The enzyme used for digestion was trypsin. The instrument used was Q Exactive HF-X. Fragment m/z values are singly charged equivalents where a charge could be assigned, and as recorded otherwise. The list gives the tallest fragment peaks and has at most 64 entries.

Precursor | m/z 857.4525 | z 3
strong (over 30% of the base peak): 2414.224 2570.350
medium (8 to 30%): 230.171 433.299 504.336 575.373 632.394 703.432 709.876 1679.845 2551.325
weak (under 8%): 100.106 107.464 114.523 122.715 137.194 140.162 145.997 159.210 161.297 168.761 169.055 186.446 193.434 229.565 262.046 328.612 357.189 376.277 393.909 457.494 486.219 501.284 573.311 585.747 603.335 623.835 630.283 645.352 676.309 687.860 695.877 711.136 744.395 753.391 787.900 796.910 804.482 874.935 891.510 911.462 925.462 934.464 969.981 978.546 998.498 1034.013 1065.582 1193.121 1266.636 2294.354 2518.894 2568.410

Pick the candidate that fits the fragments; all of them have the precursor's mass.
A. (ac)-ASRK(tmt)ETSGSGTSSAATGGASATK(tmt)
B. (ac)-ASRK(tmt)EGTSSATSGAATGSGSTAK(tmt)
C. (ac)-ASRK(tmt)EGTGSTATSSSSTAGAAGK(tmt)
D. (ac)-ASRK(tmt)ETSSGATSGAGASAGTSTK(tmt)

Option C.

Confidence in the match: 99%
Peaks accounted for:
* 230.171 = tag ion
* 357.189 = b3
* 376.277 = y1
* 433.299 = y2
* 501.284 = b7++
* 504.336 = y3
* 573.311 = b9++
* 575.373 = y4
* 623.835 = b10++
* 632.394 = y5
* 703.432 = y6
* 709.876 = b12++
* 744.395 = b13-H2O++
* 753.391 = b13++
* 787.900 = b14-H2O++
* 796.910 = b14++
* 804.482 = y7
* 874.935 = b16-H2O++
* 891.510 = y8
* 925.462 = b17-H2O++
* 934.464 = b17++
* 969.981 = b18++
* 978.546 = y9
* 998.498 = b19++
* 1034.013 = b20++
* 1065.582 = y10
* 1679.845 = b15
* 2570.350 = precursor